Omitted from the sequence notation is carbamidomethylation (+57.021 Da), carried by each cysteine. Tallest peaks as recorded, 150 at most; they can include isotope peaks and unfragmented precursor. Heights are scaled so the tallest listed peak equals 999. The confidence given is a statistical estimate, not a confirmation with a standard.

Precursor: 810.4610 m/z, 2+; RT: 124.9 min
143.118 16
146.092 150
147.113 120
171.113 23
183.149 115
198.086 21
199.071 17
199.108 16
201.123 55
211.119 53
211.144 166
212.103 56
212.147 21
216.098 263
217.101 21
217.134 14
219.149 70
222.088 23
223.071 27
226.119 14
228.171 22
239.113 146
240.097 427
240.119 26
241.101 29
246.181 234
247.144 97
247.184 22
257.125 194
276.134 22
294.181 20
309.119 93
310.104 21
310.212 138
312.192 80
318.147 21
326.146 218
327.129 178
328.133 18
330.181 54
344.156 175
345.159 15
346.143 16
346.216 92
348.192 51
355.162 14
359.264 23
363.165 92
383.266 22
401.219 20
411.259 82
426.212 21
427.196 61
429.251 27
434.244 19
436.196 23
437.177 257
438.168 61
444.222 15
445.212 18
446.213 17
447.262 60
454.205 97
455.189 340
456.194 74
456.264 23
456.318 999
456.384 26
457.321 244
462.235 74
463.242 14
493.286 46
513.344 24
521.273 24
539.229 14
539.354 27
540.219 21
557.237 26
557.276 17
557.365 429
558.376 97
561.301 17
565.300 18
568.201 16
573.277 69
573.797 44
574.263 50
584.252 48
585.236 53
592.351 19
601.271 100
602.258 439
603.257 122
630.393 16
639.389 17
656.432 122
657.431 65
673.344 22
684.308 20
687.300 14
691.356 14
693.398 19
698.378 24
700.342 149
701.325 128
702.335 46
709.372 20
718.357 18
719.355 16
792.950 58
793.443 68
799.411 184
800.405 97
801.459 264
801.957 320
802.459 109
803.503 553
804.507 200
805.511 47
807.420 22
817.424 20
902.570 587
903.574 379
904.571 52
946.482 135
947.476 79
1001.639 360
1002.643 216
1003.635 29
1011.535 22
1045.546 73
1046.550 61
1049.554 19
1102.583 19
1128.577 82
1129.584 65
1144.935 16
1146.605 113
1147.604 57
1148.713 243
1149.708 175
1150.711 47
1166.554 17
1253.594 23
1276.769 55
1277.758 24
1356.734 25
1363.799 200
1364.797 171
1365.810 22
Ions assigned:
* 456.318 = y4
* 902.570 = y8
* 803.503 = y7
* 602.258 = b5-17
* 557.365 = y5
* 240.097 = b2-17
* 903.574 = y8 M+1
* 1001.639 = y9
* 455.189 = b4-17
* 801.957 = precursor-18^2 M+1
* 801.459 = precursor-18^2
* 216.098 = internal-QS
* 457.321 = y4 M+1
* 1148.713 = y10
* 246.181 = y2
* 326.146 = b3-18
* 1002.643 = y9 M+1
* 1363.799 = y12
* 804.507 = y7 M+1
* 257.125 = b2
* 799.411 = b7-18
* 327.129 = b3-17
* 344.156 = b3
* 1149.708 = y10 M+1
* 1364.797 = y12 M+1
* 211.144 = internal-PI
* 700.342 = b6-18
* 239.113 = b2-18
* 310.212 = internal-PIV
* 946.482 = b8-18
* 701.325 = b6-17
* 603.257 = b5-17 M+1
* 656.432 = y6
* 147.113 = y1
* 183.149 = internal-PI-28
* 802.459 = precursor-18^2 M+2
* 601.271 = b5-18
* 454.205 = b4-18
* 247.144 = internal-FV
* 363.165 = internal-SQF
* 411.259 = internal-VTPI
* 312.192 = internal-TPI
* 462.235 = internal-SQFV
* 456.194 = b4-17 M+1
* 1045.546 = b9-18
* 219.149 = internal-FV-28
* 657.431 = y6 M+1
* 1046.550 = b9-18 M+1
* 447.262 = internal-VFVT
* 1276.769 = y11
* 201.123 = internal-VT
* 330.181 = internal-FVT-18
* 904.571 = y8 M+2
* 348.192 = internal-FVT
* 1150.711 = y10 M+2
* 805.511 = y7 M+2
* 241.101 = b2-17 M+1
* 539.354 = y5-18
* 240.119 = b2-18 M+1
* 1356.734 = b12-18
* 359.264 = y3
* 171.113 = internal-TP-28
* 1365.810 = y12 M+2
* 276.134 = internal-QF
* 228.171 = y2-18
* 247.184 = y2 M+1
* 198.086 = internal-QS-18
* 212.147 = internal-PI M+1
* 217.101 = internal-QS M+1
* 817.424 = b7
* 294.181 = internal-TPI-18
* 718.357 = b6
* 328.133 = b3-17 M+1
* 199.108 = internal-TP
* 719.355 = b6 M+1
* 345.159 = b3 M+1
* 463.242 = internal-SQFV M+1
Rank 1: QQSQFVVFVTPIVK (confident, 99%)
Mods: none
Monoisotopic mass: 1618.9083 Da
Explained intensity: 80%
Backbone bonds with an ion: 12 of 13
Precursor neutral mass: 1618.907 Da

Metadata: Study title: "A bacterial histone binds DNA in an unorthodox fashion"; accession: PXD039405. Sample conditions: organism: Bdellovibrio bacteriovorus; material: cells; extract: whole cell extract; method: Q Exactive, HCD, 120 min gradient. Digestion enzyme: trypsin. For these spectra the fragmentation method was HCD.